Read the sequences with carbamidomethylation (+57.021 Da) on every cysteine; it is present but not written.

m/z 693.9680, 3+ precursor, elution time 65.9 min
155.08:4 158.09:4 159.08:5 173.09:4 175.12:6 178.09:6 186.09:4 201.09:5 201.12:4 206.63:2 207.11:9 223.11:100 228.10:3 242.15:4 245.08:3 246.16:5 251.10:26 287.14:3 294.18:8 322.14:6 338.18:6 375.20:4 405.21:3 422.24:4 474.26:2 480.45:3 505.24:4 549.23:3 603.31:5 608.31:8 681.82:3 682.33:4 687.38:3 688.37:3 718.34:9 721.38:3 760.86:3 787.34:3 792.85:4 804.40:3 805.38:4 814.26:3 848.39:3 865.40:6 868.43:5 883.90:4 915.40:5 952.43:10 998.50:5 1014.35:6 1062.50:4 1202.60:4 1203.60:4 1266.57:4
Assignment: SYASSGTCGFGHM[+15.9949]LGEQFK (0.98)
Monoisotopic mass: 2078.8826 Da | Matched intensity: 52% | Cleavages seen: 9 of 18 | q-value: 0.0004 | Organism: Cupriavidus metallidurans | Observed mass: 2078.882 Da | Termini: one end was not made by the enzyme
Annotated peaks: {"y(2)": 294.18, "y(3)": 422.24, "y(5)": 608.31, "y(6)": 721.38, "y(7)": 868.43, "y(9)": 1062.50, "y(14) 2+": 792.85, "y(17) 2+": 915.40, "b(2)": 251.10, "b(3)": 322.14, "y(3)-NH3": 405.21, "y(14)-CH4SO 2+": 760.86, "a(2)": 223.11, "int(AS)": 159.08}

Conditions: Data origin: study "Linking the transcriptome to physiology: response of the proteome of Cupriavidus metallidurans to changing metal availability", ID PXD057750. Species of origin: Cupriavidus metallidurans CH34. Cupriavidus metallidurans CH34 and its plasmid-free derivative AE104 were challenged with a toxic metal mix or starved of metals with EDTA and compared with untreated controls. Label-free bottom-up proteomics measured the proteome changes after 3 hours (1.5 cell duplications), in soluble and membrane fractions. Experimental condition: medium: Tris-buffered mineral salt medium with sodium gluconate. The peptides result from digestion with trypsin. Which instrument and fragmentation? Orbitrap Exploris 480 and HCD.